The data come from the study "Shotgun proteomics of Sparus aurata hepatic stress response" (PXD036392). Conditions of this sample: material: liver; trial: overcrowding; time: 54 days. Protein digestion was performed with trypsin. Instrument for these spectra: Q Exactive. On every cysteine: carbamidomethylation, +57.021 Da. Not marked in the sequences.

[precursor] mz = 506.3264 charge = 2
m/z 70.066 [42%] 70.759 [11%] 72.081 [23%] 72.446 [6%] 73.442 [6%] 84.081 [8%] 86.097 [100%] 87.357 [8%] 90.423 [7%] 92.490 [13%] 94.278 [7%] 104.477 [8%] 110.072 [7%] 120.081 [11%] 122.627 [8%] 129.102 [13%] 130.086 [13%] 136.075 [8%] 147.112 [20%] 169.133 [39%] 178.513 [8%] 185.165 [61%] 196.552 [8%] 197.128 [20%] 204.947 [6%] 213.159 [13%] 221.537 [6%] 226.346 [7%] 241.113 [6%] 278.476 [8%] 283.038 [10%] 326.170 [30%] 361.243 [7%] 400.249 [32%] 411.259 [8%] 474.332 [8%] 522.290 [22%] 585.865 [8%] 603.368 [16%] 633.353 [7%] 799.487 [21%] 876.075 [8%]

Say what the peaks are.
70.066  Imm-P
72.081  Imm-V
84.081  Imm-K-NH3
86.097  Imm-L/I
129.102  y1-H2O
130.086  y1-NH3
147.112  y1
169.133  int VP-CO
185.165  a2
197.128  int VP
213.159  b2
326.170  int PVE
361.243  y3
400.249  y7 2+
474.332  y4
603.368  y5
799.487  y7

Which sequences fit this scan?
{"IVPVEITIK": "high"}